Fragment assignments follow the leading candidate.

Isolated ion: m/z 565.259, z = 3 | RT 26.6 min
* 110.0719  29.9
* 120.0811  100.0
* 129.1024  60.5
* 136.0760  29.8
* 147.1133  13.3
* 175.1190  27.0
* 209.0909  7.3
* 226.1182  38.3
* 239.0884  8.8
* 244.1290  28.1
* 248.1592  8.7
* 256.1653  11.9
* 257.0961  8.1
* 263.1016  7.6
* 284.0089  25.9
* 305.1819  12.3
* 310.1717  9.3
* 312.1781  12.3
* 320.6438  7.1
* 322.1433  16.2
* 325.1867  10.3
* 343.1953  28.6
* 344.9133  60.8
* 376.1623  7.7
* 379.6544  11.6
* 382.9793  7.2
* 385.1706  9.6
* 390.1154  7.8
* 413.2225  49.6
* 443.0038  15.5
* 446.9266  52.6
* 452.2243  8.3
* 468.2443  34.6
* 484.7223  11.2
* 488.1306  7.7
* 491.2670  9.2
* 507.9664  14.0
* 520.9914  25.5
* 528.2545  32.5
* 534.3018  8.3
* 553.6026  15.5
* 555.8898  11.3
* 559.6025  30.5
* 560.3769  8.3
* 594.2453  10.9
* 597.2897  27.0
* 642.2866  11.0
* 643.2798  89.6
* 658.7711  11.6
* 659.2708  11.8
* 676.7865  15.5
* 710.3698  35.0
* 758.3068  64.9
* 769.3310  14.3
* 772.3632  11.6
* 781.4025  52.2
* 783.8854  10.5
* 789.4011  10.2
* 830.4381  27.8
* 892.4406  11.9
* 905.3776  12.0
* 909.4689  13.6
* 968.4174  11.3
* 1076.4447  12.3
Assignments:
  175.1190 y1 +R
  312.1781 y2 +H
  413.2225 y3 +T
  528.2545 y4 +D
  643.2798 y5 +N[+0.9840]
  322.1433 y5(2+)
  758.3068 y6 +D
  379.6544 y6(2+)
  905.3776 y7 +F
  1076.4447 y9 +GN
  244.1290 b2 +DK
  343.1953 b3 +V
  789.4011 b7
  594.2453 y10-17(2+)
  226.1182 b2-18
  325.1867 b3-18
  772.3632 b7-17
  263.1016 int FD
  110.0719 imm(H)
  120.0811 imm(F)
Proposed sequence: DKVFQGNFDN[+0.9840]DTHR, 99%
PTMs: deamidation on N10
Calculated monoisotopic mass: 1692.7492 Da
Intensity explained: 43%
Bond coverage: 10 of 13
Protein's organism: Homo sapiens
Precursor neutral mass: 1692.755 Da
Order not fixed by the main ion series: D1-K2, F4-Q5, G6-N7

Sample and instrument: The analysed material came from Homo sapiens. Digested with trypsin. Fragmentation method: HCD.